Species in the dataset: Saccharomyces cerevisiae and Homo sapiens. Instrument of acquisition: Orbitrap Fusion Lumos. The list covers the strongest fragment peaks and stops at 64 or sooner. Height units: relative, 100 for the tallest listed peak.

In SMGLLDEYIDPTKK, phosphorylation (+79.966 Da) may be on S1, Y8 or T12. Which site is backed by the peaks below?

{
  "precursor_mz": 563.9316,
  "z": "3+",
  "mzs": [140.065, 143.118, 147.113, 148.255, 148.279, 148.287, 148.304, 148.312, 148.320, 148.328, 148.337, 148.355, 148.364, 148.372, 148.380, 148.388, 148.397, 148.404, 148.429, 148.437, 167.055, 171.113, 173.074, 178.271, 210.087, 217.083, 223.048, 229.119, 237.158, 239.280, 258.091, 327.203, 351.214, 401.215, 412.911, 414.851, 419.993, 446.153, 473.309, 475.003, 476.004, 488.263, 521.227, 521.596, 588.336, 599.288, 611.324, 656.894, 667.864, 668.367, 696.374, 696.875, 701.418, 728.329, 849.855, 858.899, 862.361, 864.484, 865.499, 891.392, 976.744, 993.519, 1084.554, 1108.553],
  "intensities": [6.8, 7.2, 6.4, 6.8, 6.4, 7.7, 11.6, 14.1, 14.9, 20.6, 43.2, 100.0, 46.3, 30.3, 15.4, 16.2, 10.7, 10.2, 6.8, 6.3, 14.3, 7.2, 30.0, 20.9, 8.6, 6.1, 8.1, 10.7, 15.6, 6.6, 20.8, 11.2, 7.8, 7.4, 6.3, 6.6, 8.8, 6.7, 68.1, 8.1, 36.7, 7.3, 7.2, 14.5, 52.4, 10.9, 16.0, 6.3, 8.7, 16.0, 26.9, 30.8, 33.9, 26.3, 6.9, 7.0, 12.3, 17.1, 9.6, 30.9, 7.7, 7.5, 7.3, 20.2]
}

The modification lies on S1, hence S[+79.9663]MGLLDEYIDPTKK. Putting the modification on S1 matches y12^2+ at 696.374, y7 at 864.484 and y9 at 1108.553; putting it on Y8 does not. Ion(s) y4 at 473.309, y5 at 588.336 and y6 at 701.418: match for S1, no match for T12.

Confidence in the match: almost certain, 99%
Peak annotations:
- 473.309: y4
- 588.336: y5
- 701.418: y6
- 891.392: b8-98
- 696.875: y12^2+ iso1
- 696.374: y12^2+
- 728.329: b7-98
- 258.091: b3-98
- 1108.553: y9
- 864.484: y7
- 611.324: y10^2+
- 237.158: y4^2+
- 327.203: int(PTK)
- 599.288: b6-98
- 865.499: y7 iso1
- 667.864: y11^2+
- 351.214: y6^2+
- 993.519: y8
- 488.263: y8-18^2+
- 521.227: int(LDEY)
- 147.113: y1